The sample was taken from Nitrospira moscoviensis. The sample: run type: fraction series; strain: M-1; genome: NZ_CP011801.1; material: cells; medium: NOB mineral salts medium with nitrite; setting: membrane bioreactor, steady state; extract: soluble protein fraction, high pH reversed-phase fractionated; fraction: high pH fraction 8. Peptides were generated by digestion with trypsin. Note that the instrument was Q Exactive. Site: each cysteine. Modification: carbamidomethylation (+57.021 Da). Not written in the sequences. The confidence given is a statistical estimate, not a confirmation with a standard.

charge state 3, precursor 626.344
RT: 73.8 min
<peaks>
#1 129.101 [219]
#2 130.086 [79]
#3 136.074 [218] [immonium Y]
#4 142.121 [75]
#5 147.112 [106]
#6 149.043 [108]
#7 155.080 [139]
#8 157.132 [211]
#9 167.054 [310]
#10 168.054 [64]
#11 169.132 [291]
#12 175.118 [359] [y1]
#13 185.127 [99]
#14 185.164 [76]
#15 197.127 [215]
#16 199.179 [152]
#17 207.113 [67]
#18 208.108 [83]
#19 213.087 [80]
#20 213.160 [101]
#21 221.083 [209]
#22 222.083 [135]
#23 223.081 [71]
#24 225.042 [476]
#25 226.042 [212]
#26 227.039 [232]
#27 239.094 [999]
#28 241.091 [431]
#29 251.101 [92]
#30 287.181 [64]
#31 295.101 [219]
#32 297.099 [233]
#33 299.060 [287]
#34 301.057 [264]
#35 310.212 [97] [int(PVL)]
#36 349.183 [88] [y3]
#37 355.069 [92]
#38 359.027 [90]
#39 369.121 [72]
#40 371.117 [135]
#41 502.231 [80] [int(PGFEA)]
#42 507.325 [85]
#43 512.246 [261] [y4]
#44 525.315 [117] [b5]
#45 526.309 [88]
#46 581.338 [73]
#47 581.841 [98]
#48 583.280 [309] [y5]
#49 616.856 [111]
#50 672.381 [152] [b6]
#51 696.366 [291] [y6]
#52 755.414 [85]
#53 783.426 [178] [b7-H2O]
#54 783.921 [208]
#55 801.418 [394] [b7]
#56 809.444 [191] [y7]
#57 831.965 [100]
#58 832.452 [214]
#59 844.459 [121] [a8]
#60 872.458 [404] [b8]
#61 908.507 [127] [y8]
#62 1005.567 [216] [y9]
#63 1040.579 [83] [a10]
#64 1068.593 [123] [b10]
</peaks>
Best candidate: RLTPGFEAPVLLAYSSR
Assignment confidence: very strong, 99%
Chemical formula: C86H137N23O24; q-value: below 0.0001; Organism: Nitrospira moscoviensis